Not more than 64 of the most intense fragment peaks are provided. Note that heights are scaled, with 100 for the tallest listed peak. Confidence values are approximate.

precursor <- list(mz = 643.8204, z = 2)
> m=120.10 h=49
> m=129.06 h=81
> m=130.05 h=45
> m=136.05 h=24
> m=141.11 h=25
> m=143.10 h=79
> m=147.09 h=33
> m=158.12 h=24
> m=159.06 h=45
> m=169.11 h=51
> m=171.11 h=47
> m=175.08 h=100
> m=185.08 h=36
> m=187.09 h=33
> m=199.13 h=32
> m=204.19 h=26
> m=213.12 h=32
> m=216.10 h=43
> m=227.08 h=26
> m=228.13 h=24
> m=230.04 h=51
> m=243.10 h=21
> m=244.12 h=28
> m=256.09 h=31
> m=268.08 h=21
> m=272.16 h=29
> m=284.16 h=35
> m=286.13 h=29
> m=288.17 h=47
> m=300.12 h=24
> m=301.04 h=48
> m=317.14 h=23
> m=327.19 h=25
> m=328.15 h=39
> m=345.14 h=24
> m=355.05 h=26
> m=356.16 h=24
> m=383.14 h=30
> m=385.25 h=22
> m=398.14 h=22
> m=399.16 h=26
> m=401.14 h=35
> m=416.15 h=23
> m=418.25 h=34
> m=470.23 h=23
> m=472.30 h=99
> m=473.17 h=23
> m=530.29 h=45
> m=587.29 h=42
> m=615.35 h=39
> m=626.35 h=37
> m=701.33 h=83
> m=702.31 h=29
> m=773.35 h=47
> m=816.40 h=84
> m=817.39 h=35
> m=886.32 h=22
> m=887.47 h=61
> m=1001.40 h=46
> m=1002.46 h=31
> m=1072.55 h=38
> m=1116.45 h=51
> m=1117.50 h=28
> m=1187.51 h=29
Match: VADNADNDALLR
Estimated probability: 99%
Alternative assignments: none in contention
PTMs: none | Elemental formula: C52H87N17O21 | Calculated mass: 1285.6262 Da | Error: +0.0 ppm | Explained intensity: 44% | Bond coverage: 11 of 11 | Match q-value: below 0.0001 | Protein match: Uroporphyrinogen-III synthase (hemD, P09126) | Protein positions: 232-243 | Taxon: Escherichia coli | Measured neutral mass: 1285.626 Da | Stretches of unproven order: none
Peak identities: {"143.10": "a(2)+", "158.12": "y(1)-NH3+", "171.11": "b(2)+", "175.08": "y(1)+", "268.08": "b(3)-H2O+", "286.13": "b(3)+", "288.17": "y(2)+", "383.14": "b(4)-NH3+", "401.14": "y(3)+", "472.30": "y(4)+", "473.17": "y(4)+ iso1", "587.29": "y(5)+", "701.33": "y(6)+", "702.31": "y(6)+ iso1", "816.40": "y(7)+", "817.39": "y(7)+ iso1", "886.32": "b(9)+", "887.47": "y(8)+", "1001.40": "y(9)+", "1002.46": "y(9)+ iso1", "1116.45": "y(10)+", "1117.50": "y(10)+ iso1", "1187.51": "y(11)+"}

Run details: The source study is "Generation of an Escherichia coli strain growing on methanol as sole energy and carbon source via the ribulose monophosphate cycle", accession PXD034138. Biological source: Escherichia coli. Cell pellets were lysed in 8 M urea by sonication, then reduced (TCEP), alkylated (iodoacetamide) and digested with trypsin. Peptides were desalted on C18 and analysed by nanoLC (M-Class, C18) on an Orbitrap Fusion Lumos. enzyme=trypsin. Note that the instrument was Orbitrap Fusion Lumos. Fragment m/z values are accurate only to about 0.5.